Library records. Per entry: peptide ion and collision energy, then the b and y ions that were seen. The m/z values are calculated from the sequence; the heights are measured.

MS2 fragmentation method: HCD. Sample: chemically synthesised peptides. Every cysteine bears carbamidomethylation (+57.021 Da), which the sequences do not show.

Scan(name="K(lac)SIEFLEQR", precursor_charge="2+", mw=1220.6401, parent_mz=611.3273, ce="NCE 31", msms=[
    (175.119,67,"y1+"),
    (273.156,15,"y4++"),
    (288.155,62,"b2+"),
    (303.178,46,"y2+"),
    (339.179,15,"b5++"),
    (401.239,32,"b3+"),
    (432.220,25,"y3+"),
    (467.753,3,"y7++"),
    (530.282,9,"b4+"),
    (545.304,30,"y4+"),
    (677.350,16,"b5+"),
    (692.373,100,"y5+"),
    (821.415,97,"y6+"),
    (934.499,54,"y7+"),
    (1021.531,55,"y8+"),
    (1047.536,2,"b8+")
])

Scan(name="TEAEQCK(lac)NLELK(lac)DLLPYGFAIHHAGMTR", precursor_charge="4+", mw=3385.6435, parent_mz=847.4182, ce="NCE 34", msms=[
    (175.119,26,"y1+"),
    (231.098,18,"b2+"),
    (302.135,7,"b3+"),
    (431.177,10,"b4+"),
    (464.229,13,"y4+"),
    (535.266,12,"y5+"),
    (559.236,7,"b5+"),
    (599.301,16,"y11++"),
    (672.325,32,"y6+"),
    (680.833,8,"y12++"),
    (729.359,100,"y13++"),
    (785.901,18,"y14++"),
    (809.384,40,"y7+"),
    (899.956,16,"y16++"),
    (908.935,7,"b14++"),
    (922.468,14,"y8+"),
    (993.505,17,"y9+"),
    (1000.015,11,"y17++"),
    (1197.595,12,"y11+"),
    (1334.699,45,"y22++"),
    (1360.658,13,"y12+"),
    (1457.711,38,"y13+")
])

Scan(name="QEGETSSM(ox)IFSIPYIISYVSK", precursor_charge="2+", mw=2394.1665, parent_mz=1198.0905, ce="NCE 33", msms=[
    (147.113,8,"y1+"),
    (234.145,34,"y2+"),
    (258.108,13,"b2+"),
    (315.130,5,"b3+"),
    (333.213,17,"y3+"),
    (444.173,7,"b4+"),
    (496.277,19,"y4+"),
    (545.220,4,"b5+"),
    (583.309,51,"y5+"),
    (632.252,3,"b6+"),
    (696.393,33,"y6+"),
    (809.477,12,"y7+"),
    (866.320,5,"b8+"),
    (972.540,4,"y8+"),
    (979.404,4,"b9+"),
    (1069.593,100,"y9+"),
    (1182.677,10,"y10+"),
    (1269.709,16,"y11+"),
    (1416.777,19,"y12+"),
    (1529.861,8,"y13+")
])

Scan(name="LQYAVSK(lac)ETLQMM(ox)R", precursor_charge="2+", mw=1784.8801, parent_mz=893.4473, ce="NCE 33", msms=[
    (175.119,53,"y1+"),
    (242.150,100,"b2+"),
    (322.154,21,"y2+"),
    (405.213,98,"b3+"),
    (476.250,52,"b4+"),
    (862.467,21,"b7+"),
    (1124.544,47,"y8+"),
    (1381.681,18,"y11+")
])

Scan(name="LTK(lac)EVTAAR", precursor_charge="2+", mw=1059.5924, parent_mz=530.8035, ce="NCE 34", msms=[
    (175.119,12,"y1+"),
    (215.139,10,"b2+"),
    (246.156,4,"y2+"),
    (317.193,10,"y3+"),
    (415.255,3,"b3+"),
    (418.241,35,"y4+"),
    (423.738,19,"y7++"),
    (474.261,11,"y8++"),
    (517.309,58,"y5+"),
    (544.298,3,"b4+"),
    (643.366,1,"b5+"),
    (646.352,100,"y6+"),
    (846.468,76,"y7+"),
    (947.516,26,"y8+")
])

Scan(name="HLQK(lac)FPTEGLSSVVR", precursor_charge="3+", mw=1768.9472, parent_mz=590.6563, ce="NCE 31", msms=[
    (175.119,100,"y1+"),
    (251.150,29,"b2+"),
    (274.187,8,"y2+"),
    (290.166,33,"b4++"),
    (373.256,7,"y3+"),
    (379.209,7,"b3+"),
    (412.227,2,"b6++"),
    (460.288,27,"y4+"),
    (462.751,3,"b7++"),
    (522.788,22,"y10++"),
    (547.320,85,"y5+"),
    (555.783,16,"b9++"),
    (579.325,67,"b4+"),
    (660.404,20,"y6+"),
    (696.380,2,"y12++"),
    (717.425,55,"y7+"),
    (726.393,49,"b5+"),
    (846.468,63,"y8+"),
    (924.494,4,"b7+"),
    (947.516,13,"y9+"),
    (1044.568,16,"y10+"),
    (1110.558,26,"b9+"),
    (1223.642,2,"b10+")
])

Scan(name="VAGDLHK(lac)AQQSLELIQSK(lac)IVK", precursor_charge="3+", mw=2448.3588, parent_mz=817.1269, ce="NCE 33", msms=[
    (147.113,49,"y1+"),
    (171.113,33,"b2+"),
    (228.134,14,"b3+"),
    (246.181,22,"y2+"),
    (343.161,8,"b4+"),
    (359.265,17,"y3+"),
    (387.740,5,"y6++"),
    (444.282,6,"y7++"),
    (496.762,11,"b9++"),
    (559.381,23,"y4+"),
    (560.791,29,"b10++"),
    (593.304,16,"b6+"),
    (604.307,33,"b11++"),
    (646.413,55,"y5+"),
    (660.849,6,"b12++"),
    (725.370,17,"b13++"),
    (774.472,83,"y6+"),
    (793.420,26,"b7+"),
    (864.457,41,"b8+"),
    (887.556,100,"y7+"),
    (992.516,63,"b9+"),
    (1000.640,65,"y8+"),
    (1120.575,29,"b10+"),
    (1129.683,70,"y9+"),
    (1207.607,18,"b11+"),
    (1242.767,21,"y10+"),
    (1329.799,16,"y11+"),
    (1449.733,18,"b13+"),
    (1562.817,7,"b14+")
])

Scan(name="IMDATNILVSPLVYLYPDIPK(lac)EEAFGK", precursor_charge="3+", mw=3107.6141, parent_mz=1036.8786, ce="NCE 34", msms=[
    (147.113,57,"y1+"),
    (204.134,30,"y2+"),
    (351.203,17,"y3+"),
    (431.196,24,"b4+"),
    (489.251,16,"y8++"),
    (551.282,28,"y5+"),
    (646.286,18,"b6+"),
    (759.371,35,"b7+"),
    (977.494,95,"y8+"),
    (977.514,95,"y16++"),
    (1205.605,20,"y10+"),
    (1302.658,100,"y11+"),
    (1465.721,29,"y12+")
])

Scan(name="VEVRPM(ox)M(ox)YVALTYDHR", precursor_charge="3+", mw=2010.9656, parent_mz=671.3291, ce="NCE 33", msms=[
    (156.593,1,"y2++"),
    (175.119,18,"y1+"),
    (229.118,29,"b2+"),
    (295.638,2,"y4++"),
    (312.178,100,"y2+"),
    (328.187,3,"b3+"),
    (346.162,7,"y5++"),
    (364.692,14,"b6++"),
    (402.704,5,"y6++"),
    (427.205,7,"y3+"),
    (438.209,37,"b7++"),
    (484.288,11,"b4+"),
    (519.741,27,"b8++"),
    (569.275,7,"b9++"),
    (581.341,1,"b5+"),
    (590.268,19,"y4+"),
    (604.794,3,"b10++"),
    (691.316,51,"y5+"),
    (711.860,1,"b12++"),
    (728.376,9,"b6+"),
    (804.400,40,"y6+"),
    (842.900,1,"y13++"),
    (875.437,99,"y7+"),
    (892.435,5,"y14++"),
    (956.956,3,"y15++"),
    (974.505,21,"y8+"),
    (1038.475,27,"b8+"),
    (1137.543,10,"b9+"),
    (1137.569,10,"y9+"),
    (1208.580,15,"b10+"),
    (1321.664,1,"b11+")
])

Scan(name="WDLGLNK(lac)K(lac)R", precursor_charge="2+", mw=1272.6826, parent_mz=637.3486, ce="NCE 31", msms=[
    (175.119,30,"y1+"),
    (302.114,80,"b2+"),
    (345.201,2,"y4++"),
    (375.235,17,"y2+"),
    (401.743,5,"y5++"),
    (415.198,11,"b3+"),
    (430.253,3,"y6++"),
    (472.219,16,"b4+"),
    (486.795,10,"y7++"),
    (575.351,17,"y3+"),
    (585.303,6,"b5+"),
    (689.394,68,"y4+"),
    (699.346,3,"b6+"),
    (802.478,29,"y5+"),
    (859.500,100,"y6+"),
    (899.462,1,"b7+"),
    (972.584,57,"y7+"),
    (1087.611,46,"y8+"),
    (1099.578,2,"b8+")
])

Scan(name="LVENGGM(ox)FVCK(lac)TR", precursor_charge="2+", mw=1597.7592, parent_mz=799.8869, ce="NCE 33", msms=[
    (175.119,53,"y1+"),
    (213.160,100,"b2+"),
    (276.167,39,"y2+"),
    (342.202,20,"b3+"),
    (476.283,35,"y3+"),
    (1143.529,29,"y9+")
])

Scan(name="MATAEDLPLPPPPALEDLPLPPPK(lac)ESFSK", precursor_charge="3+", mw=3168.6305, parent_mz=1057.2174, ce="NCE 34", msms=[
    (147.113,18,"y1+"),
    (375.170,16,"b4+"),
    (468.245,12,"y4+"),
    (496.258,17,"y8++"),
    (544.785,36,"y9++"),
    (732.323,13,"b7+"),
    (894.457,25,"y7+"),
    (991.509,49,"y8+"),
    (1088.562,100,"y9+"),
    (1298.699,18,"y11+"),
    (1351.703,14,"b25++")
])

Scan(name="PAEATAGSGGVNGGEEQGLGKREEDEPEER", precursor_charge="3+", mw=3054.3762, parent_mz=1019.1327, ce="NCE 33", msms=[
    (169.097,64,"b2+"),
    (175.119,62,"y1+"),
    (298.140,76,"b3+"),
    (304.162,29,"y2+"),
    (369.177,42,"b4+"),
    (530.257,38,"y4+"),
    (659.299,95,"y5+"),
    (774.326,19,"y6+"),
    (1022.464,17,"y18++"),
    (1186.042,32,"y22++"),
    (1229.557,28,"y23++"),
    (1258.068,100,"y24++"),
    (1293.587,82,"y25++"),
    (1344.111,49,"y26++"),
    (1379.629,22,"y27++"),
    (1444.151,22,"y28++"),
    (1479.669,19,"y29++")
])

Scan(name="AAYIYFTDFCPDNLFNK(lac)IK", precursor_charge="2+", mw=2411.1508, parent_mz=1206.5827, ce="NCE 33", msms=[
    (143.081,9,"b2+"),
    (147.113,26,"y1+"),
    (260.197,14,"y2+"),
    (306.145,100,"b3+"),
    (419.229,30,"b4+"),
    (460.313,17,"y3+"),
    (1160.631,32,"y9+")
])